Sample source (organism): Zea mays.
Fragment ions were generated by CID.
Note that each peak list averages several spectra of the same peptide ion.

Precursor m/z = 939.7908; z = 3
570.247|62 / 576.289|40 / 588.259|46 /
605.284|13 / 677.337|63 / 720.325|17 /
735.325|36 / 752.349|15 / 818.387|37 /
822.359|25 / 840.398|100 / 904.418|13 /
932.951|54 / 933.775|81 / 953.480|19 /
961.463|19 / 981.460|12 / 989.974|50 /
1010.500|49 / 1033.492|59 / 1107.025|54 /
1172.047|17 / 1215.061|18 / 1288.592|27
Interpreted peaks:
576.289: y6
677.337: y7
840.398: y8
953.480: y9
1010.500: y10
720.325: y14 2+
818.387: y16 2+
961.463: y19 2+
989.974: y20 2+
1033.492: y21 2+
1107.025: y22 2+
1215.061: y24 2+
1288.592: y25 2+
605.284: b5
752.349: b6
904.418: b17 2+
981.460: y20-NH3 2+
588.259: b5-NH3
735.325: b6-NH3
822.359: b7-NH3
933.775: p-H2O 3+
Interpretation: QIFSEFSGGTKPVNEGEGLYTGTGDVK (prob. 0.99)
Modified residues: none | Molecular formula: C124H189N31O44 | Monoisotopic mass: 2816.3505 Da | Share of listed intensity explained: 86% | Order taken from the database: Q1-I2, S4-E5, G9-K11, P12-V13, N14-E17, G22-K27